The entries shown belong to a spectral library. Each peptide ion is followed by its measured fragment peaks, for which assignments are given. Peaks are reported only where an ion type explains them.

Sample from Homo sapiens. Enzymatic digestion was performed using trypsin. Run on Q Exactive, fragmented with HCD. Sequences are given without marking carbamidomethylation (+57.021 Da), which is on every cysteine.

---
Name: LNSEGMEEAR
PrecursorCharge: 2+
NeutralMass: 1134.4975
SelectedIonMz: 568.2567
MZ: [158.093, 174.088, 175.119, 189.069, 189.087, 199.073, 200.140, 202.082, 211.108, 217.083, 228.135, 241.081, 246.157, 256.093, 259.093, 274.104, 297.156, 298.138, 313.114, 315.167, 331.125, 375.199, 426.200, 427.183, 445.688, 447.153, 484.206, 486.233, 502.711, 503.205, 504.243, 559.745, 635.282, 674.296, 692.304, 803.336, 821.346, 890.363, 908.379, 1004.405, 1005.401, 1022.421]
y: [36, 33, 190, 19, 48, 32, 88, 52, 199, 55, 292, 20, 243, 25, 20, 28, 63, 44, 29, 77, 18, 124, 21, 22, 39, 18, 12, 25, 34, 35, 197, 19, 159, 22, 999, 60, 292, 62, 982, 33, 94, 236]
assignment: ["y1-NH3", "internal NS-CO", "y1", "internal GM", "internal SE-CO", "internal SE-H2O", "a2", "internal NS", "b2-NH3", "internal SE", "b2", "internal EE-H2O", "y2", "internal SEG-H2O", "internal EE", "internal SEG", "b3-H2O", "b3-NH3", "internal NSE-H2O", "b3", "internal NSE", "y3", "b4-H2O", "b4-NH3", "y8-H2O++", "internal EGME", "b5-NH3", "y4-H2O", "y9-H2O++", "y9-NH3++", "y4", "precursor-NH3++", "y5", "y6-H2O", "y6", "y7-H2O", "y7", "b8", "y8", "y9-H2O", "y9-NH3", "y9"]
Assignment confidence: almost certain